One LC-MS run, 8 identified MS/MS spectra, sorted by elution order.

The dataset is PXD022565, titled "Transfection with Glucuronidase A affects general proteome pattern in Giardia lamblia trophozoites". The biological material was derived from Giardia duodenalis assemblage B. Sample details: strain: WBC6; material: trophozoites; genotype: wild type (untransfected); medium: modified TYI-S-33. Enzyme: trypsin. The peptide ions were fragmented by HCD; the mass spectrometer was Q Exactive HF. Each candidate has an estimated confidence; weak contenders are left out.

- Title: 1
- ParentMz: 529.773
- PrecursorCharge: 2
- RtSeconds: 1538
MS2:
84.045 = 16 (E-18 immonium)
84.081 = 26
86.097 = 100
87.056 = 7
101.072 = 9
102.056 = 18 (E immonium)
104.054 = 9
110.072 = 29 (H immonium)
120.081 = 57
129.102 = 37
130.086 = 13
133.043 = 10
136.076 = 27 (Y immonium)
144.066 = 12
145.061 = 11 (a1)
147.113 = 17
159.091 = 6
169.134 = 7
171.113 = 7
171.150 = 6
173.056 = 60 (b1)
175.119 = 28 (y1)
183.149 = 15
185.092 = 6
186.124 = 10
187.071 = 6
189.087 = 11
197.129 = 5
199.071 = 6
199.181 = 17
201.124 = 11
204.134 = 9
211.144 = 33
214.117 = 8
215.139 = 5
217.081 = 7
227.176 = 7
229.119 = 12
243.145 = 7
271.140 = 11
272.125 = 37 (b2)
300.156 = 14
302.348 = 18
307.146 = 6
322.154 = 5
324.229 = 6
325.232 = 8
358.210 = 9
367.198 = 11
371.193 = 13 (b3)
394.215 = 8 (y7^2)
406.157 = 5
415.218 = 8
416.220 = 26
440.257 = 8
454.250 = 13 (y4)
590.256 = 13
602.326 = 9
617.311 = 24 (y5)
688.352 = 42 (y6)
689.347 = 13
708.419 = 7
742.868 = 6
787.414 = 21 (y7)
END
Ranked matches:
* [Carbamyl]-EVVAYAHAR	0.90
Chemical formula: C46H71N15O14
Precursor neutral mass: 1057.531 Da
Order taken from the database: A6-A8

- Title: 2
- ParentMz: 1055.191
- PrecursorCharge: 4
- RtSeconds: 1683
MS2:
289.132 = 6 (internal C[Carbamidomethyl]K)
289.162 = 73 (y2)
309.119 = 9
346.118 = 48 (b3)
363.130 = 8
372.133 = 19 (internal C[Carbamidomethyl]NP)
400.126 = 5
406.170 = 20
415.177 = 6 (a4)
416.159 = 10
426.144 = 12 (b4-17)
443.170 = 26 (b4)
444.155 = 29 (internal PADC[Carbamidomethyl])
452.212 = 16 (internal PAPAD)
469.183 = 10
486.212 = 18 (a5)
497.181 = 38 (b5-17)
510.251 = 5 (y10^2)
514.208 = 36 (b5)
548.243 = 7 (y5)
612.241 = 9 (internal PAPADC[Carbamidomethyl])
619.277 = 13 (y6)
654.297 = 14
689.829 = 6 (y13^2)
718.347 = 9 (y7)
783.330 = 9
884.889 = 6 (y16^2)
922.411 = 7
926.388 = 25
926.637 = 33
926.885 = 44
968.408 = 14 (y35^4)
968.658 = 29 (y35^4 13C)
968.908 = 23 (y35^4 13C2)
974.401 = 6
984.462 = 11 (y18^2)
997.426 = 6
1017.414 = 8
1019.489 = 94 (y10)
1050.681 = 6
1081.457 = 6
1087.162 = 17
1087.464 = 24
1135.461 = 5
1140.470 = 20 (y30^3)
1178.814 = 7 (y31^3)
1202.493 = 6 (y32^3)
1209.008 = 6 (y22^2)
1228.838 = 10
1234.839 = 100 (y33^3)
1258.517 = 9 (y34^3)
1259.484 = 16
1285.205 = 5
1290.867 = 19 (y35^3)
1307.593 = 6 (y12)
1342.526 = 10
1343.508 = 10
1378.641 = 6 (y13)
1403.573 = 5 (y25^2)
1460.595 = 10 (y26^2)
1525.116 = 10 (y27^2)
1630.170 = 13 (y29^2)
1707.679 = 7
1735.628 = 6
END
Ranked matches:
* AC[Carbamidomethyl]NPAPADC[Carbamidomethyl]PIENC[Carbamidomethyl]QTC[Carbamidomethyl]SSDKATC[Carbamidomethyl]EAC[Carbamidomethyl]KPGFVASGDNR at M+2	0.98
Chemical formula: C166H263N53O64S6
Precursor neutral mass: 4216.735 Da (M+2 peak)
Order taken from the database: A1-N3, P10-I11, C14-T16, C17-D20, K21-A22, T23-E25, C27-K28, P29-F31, S34-D36, N37-R38

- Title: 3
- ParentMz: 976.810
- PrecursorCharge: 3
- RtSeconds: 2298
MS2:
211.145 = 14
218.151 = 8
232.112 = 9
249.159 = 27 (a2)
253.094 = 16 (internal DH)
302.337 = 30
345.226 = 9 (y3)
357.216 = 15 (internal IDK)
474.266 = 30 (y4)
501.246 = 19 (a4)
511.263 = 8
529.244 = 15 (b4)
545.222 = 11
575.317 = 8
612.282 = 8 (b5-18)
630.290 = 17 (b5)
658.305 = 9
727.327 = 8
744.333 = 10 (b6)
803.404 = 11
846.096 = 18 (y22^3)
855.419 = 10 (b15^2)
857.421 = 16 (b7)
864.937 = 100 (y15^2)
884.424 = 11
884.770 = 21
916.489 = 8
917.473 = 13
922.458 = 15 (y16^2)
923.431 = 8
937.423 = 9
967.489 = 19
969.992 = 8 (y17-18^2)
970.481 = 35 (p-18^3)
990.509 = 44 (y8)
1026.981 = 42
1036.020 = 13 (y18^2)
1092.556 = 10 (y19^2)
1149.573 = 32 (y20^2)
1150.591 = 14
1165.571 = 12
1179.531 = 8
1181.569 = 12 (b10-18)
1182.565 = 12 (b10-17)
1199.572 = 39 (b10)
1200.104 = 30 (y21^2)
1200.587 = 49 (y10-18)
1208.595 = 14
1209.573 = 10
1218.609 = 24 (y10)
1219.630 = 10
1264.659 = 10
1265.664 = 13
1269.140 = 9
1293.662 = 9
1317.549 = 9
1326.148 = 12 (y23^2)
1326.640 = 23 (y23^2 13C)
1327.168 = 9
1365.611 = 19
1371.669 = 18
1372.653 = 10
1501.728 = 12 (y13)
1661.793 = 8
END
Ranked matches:
* YIDHTNLNLDARPADIDKLC[Carbamidomethyl]DEAVR at M+1	0.99
Chemical formula: C124H199N37O43S
Precursor neutral mass: 2927.408 Da (M+1 peak)
Order taken from the database: Y1-I2, N8-L9, A11-R12, P13-D15, I16-D17, K18-D21, A23-R25

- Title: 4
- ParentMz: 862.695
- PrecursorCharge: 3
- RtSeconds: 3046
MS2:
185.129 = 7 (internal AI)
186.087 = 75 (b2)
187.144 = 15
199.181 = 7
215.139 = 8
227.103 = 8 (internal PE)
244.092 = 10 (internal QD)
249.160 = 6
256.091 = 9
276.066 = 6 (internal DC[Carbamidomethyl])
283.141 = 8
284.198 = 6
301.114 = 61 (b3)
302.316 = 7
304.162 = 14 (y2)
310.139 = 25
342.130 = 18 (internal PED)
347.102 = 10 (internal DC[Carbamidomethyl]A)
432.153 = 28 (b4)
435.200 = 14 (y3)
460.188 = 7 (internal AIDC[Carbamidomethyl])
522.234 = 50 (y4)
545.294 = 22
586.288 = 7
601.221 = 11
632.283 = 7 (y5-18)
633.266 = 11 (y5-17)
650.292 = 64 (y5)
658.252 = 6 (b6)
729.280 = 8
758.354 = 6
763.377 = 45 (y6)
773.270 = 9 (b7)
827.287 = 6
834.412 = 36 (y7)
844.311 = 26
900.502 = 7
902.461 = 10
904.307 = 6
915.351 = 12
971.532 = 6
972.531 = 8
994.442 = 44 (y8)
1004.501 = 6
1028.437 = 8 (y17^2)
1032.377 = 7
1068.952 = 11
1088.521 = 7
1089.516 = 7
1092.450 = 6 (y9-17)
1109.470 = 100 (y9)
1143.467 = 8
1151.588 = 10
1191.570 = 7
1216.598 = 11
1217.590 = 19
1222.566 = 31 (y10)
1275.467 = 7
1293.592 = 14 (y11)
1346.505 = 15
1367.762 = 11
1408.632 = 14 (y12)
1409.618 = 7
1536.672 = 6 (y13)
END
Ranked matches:
* NADMPEDM[Oxidation]QQDAIDC[Carbamidomethyl]AIQSMER at M+2	0.90
Chemical formula: C100H162N30O42S4
Precursor neutral mass: 2585.063 Da (M+2 peak)
Order taken from the database: N1-A2, M8-Q9, E21-R22

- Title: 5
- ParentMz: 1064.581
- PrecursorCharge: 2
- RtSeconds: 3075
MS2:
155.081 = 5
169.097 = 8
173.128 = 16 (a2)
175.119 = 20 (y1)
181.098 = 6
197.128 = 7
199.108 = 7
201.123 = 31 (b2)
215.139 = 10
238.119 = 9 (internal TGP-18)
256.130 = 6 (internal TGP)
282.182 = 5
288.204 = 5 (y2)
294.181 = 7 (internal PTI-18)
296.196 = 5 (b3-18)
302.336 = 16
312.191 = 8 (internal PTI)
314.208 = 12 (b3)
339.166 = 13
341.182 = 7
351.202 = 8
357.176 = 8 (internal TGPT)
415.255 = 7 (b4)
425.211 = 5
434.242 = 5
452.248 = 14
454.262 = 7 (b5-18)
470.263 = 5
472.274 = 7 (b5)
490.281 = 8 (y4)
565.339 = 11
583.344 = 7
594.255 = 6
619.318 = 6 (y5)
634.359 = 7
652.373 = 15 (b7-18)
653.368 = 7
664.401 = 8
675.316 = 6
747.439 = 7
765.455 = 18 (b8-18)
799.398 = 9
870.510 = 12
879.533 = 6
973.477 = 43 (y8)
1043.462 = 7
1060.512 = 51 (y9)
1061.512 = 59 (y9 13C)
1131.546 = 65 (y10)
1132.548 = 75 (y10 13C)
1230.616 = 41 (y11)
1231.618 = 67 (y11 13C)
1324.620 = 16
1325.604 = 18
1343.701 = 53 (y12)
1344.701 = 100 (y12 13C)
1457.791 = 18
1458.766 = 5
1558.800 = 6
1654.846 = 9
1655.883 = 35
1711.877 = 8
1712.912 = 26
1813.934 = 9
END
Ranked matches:
* SLLTGPTILVASPQEEAMIR at M+2	0.99
Chemical formula: C93H160N24O30S
Precursor neutral mass: 2127.147 Da (M+2 peak)
Order taken from the database: S1-L2, P6-I8, P13-E15, A17-M18

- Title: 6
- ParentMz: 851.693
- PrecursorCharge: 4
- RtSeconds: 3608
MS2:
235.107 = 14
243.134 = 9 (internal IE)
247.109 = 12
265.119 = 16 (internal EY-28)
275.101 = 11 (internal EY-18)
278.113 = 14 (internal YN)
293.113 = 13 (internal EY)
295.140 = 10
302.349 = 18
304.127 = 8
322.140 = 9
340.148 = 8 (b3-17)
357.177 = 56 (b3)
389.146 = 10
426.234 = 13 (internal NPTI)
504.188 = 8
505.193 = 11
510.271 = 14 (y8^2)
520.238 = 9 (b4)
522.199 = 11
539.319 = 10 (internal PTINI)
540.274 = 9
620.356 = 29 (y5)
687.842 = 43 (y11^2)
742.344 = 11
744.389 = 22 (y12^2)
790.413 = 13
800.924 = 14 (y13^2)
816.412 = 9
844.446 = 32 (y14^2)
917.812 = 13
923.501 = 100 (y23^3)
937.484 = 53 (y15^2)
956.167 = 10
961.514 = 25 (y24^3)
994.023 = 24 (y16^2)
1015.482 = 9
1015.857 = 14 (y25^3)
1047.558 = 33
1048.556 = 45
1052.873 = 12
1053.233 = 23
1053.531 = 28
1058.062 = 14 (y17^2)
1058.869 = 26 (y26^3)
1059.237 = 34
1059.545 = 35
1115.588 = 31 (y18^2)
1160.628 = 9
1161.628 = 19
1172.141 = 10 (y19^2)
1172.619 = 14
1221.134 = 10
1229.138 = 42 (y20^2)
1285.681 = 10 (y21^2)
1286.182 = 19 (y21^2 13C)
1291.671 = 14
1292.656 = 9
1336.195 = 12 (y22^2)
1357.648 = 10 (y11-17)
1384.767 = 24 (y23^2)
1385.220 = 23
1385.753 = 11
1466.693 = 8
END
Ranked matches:
* NIEYNPTINIDKIWSLIPEEQRDGFLQR at M+2	0.90
* NIEYN[Deamidated]PTINIDKIWSLIPEEQRDGFLQR at M+1	0.05
Chemical formula: C153H237N41O47
Precursor neutral mass: 3402.743 Da (M+2 peak)
Order taken from the database: N1-I2, P18-E20, Q21-D23, G24-R28

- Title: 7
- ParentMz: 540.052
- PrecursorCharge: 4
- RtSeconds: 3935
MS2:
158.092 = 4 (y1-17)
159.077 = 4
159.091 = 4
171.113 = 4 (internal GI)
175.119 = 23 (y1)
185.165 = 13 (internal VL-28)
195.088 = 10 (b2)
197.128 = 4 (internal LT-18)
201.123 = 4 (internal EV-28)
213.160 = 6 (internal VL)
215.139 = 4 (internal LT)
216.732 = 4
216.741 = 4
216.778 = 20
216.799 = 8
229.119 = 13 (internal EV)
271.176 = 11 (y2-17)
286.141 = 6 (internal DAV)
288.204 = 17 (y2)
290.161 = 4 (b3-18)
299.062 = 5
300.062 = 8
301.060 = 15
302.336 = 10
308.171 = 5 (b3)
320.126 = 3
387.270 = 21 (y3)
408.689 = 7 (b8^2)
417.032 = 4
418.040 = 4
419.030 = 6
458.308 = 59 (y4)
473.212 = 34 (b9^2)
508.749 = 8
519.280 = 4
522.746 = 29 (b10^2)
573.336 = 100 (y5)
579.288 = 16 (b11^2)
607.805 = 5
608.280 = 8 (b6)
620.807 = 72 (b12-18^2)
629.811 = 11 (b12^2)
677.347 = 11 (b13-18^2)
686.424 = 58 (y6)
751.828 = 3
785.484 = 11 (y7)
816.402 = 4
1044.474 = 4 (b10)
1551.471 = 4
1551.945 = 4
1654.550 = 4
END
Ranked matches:
* HGIQGDAHEVLTLVLDAVIR at M+1	0.99
Chemical formula: C95H158N28O29
Precursor neutral mass: 2156.179 Da (M+1 peak)
Order taken from the database: H1-G2, Q4-D6, A7-H8

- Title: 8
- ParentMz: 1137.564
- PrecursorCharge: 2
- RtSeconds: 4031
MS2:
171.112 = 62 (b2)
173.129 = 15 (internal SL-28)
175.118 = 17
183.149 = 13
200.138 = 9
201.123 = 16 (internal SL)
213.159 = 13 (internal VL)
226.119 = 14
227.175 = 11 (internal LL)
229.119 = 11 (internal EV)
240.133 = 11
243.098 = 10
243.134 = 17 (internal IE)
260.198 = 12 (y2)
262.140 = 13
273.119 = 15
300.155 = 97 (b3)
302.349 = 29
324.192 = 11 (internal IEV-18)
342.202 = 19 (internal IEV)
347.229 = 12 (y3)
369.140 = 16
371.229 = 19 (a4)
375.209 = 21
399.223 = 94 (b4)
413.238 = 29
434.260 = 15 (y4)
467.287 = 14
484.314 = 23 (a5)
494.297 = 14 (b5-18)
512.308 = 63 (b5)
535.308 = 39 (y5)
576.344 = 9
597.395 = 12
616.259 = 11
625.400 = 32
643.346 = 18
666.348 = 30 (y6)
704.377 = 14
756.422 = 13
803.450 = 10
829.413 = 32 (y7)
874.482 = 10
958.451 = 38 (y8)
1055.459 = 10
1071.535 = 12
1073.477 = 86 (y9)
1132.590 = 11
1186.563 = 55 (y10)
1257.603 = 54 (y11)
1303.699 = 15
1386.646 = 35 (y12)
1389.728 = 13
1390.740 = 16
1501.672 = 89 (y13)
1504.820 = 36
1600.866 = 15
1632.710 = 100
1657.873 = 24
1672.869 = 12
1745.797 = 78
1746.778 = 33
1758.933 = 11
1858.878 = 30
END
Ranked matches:
* GIEVLLM[Oxidation]DEAIDEYMTSSLK at M+1	0.90
Chemical formula: C98H161N21O36S2
Precursor neutral mass: 2273.113 Da (M+1 peak)
Order taken from the database: G1-I2, L6-M7, L19-K20